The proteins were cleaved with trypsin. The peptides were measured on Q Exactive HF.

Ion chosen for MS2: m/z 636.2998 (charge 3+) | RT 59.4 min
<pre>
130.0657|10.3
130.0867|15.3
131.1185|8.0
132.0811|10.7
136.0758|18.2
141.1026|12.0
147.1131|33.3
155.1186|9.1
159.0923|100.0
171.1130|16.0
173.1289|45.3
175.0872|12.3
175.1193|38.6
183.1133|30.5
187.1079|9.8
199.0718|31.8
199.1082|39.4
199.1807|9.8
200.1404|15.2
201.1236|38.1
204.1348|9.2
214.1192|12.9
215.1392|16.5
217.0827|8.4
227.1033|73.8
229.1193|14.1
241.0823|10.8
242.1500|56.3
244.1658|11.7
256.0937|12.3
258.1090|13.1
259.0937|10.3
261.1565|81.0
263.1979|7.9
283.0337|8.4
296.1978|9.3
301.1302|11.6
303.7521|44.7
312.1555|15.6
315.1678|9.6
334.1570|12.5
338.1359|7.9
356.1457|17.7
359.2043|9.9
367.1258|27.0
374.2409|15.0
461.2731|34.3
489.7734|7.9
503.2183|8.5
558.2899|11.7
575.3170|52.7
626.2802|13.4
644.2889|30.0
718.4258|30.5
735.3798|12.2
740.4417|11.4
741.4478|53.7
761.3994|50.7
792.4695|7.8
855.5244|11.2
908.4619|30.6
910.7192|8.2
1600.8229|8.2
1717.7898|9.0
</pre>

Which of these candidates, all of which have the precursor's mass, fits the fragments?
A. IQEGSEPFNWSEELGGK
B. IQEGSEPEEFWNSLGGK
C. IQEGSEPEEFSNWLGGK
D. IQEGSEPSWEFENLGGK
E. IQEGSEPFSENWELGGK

Result: B, IQEGSEPEEFWNSLGGK.

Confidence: 99%
Ions assigned: 130.0867 y1-NH3, 147.1131 y1, 159.0923 immonium W, 187.1079 y2-NH3, 204.1348 y2, 242.1500 b2, 261.1565 y3, 315.1678 NSL internal, 338.1359 EPE-H2O internal, 356.1457 EPE internal, 374.2409 y4, 461.2731 y5, 503.2183 PEEF internal, 558.2899 y6-NH3, 575.3170 y6, 626.2802 b6-H2O, 644.2889 b6, 761.3994 y7, 908.4619 y8